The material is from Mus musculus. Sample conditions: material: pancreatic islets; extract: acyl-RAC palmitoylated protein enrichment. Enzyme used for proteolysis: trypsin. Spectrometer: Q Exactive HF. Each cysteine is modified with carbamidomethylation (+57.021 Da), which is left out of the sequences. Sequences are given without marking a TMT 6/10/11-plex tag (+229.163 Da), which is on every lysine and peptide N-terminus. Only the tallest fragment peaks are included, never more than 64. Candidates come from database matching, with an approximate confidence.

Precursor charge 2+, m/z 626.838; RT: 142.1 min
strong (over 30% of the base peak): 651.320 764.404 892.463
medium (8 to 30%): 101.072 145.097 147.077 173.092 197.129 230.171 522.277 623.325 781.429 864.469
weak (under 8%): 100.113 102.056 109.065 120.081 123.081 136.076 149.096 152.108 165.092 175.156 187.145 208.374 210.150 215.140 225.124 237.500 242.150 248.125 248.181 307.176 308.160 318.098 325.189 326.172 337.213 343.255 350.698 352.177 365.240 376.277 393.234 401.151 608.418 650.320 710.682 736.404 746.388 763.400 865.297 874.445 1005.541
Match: YEELQITAG
Chance of being right: 99%
Modified residues: only the fixed ones
Formula: C53[13C]4H90N11[15N]O19
Bonds covered: 7 of 8
Measured neutral mass: 1251.661 Da
Specificity: one end was not made by the enzyme
Peak labels: y2 = 147.08 | y3 = 248.13 | b1 = 393.23 | b2 = 522.28 | b3 = 651.32 | b4 = 764.40 | b5 = 892.46 | b6 = 1005.54 | b4-H2O = 746.39 | b5-H2O = 874.45 | a1 = 365.24 | a3 = 623.33 | a4 = 736.40 | a5 = 864.47 | int. TA-CO = 145.10 | int. TA = 173.09 | int. IT-CO = 187.15 | int. IT-H2O = 197.13 | int. IT = 215.14 | int. LQ = 242.15 | Imm-Q = 101.07 | Imm-E = 102.06 | Imm-Y = 136.08 | tag ion = 230.17